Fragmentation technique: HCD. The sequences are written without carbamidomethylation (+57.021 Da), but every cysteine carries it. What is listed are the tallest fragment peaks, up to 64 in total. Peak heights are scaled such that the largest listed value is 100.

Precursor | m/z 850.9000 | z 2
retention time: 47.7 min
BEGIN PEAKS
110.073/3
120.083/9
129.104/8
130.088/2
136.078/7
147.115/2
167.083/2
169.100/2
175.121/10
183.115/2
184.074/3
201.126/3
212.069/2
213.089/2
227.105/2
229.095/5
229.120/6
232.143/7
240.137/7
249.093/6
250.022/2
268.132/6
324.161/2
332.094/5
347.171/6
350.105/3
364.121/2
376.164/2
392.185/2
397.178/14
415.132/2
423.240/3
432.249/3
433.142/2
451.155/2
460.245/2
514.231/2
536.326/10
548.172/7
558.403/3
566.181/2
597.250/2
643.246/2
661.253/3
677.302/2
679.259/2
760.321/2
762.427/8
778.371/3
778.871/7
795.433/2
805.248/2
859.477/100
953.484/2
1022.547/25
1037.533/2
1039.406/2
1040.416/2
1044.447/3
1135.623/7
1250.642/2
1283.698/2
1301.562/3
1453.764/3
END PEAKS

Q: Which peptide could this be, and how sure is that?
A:
1. DSM(ox)TDLYPPELFTR [99%]

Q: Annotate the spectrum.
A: 120.083 is Imm-F, 136.078 is Imm-Y, 175.121 is y1, 201.126 is internal DL-CO, 227.105 is internal PE, 229.120 is internal DL, 249.093 is internal M(ox)T, 324.161 is internal PPE, 332.094 is b3-H2O, 350.105 is b3, 364.121 is internal M(ox)TD, 392.185 is internal DLY, 423.240 is y3, 433.142 is b4-H2O, 451.155 is b4, 536.326 is y4, 548.172 is b5-H2O, 566.181 is b5, 661.253 is b6-H2O, 679.259 is b6, 762.427 is y6, 859.477 is y7, 1022.547 is y8, 1135.623 is y9, 1250.642 is y10

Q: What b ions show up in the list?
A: b3, b4, b5 and b6.